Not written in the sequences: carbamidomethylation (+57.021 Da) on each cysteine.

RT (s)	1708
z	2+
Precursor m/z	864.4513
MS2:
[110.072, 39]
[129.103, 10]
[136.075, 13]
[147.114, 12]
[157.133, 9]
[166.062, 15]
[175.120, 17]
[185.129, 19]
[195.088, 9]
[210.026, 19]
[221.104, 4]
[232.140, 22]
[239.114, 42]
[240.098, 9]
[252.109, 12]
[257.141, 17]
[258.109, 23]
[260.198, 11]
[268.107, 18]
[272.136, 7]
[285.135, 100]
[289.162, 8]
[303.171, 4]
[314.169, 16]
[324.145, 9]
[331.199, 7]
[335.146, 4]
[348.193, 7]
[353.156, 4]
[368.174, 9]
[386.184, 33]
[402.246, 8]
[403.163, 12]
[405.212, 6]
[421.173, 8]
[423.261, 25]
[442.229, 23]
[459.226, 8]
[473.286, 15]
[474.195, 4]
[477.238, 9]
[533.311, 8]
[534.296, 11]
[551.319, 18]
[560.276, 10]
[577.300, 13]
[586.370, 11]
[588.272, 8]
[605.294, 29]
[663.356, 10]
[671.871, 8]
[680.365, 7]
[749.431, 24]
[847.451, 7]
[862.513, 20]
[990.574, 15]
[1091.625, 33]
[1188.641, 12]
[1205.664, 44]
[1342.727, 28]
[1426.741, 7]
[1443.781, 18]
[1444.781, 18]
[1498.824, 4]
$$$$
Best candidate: FHTHNTQLYLALNR, probability 0.99
Modified residues: none
Calculated mass: 1726.8903 Da
Backbone bonds with an ion: 12 of 13
Measured neutral mass: 1726.888 Da
Stretches of unproven order: F1-H2
Peak annotations:
ion	m/z
imm(H)	110.072
imm(Y)	136.075
int. LA-CO	157.133
y1	175.120
int. LA	185.129
int. HT-H2O	221.104
int. HT	239.114
int. HN	252.109
a2	257.141
y2-NH3	272.136
b2	285.135
y2	289.162
int. THN-H2O	335.146
int. YLA	348.193
int. THN	353.156
b3-H2O	368.174
b3	386.184
y3	402.246
int. QLY	405.212
y4	473.286
y5	586.370
y11-NH3++	663.356
y11++	671.871
y6	749.431
y7	862.513
y8	990.574
y9	1091.625
y10-NH3	1188.641
y10	1205.664
y11	1342.727
y12-NH3	1426.741
y12	1443.781
y12 13C	1444.781

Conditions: The biological source of the sample is Homo sapiens. Experimental condition: material: ejaculated spermatozoa. Digestion was done with trypsin. Fragmentation technique: HCD.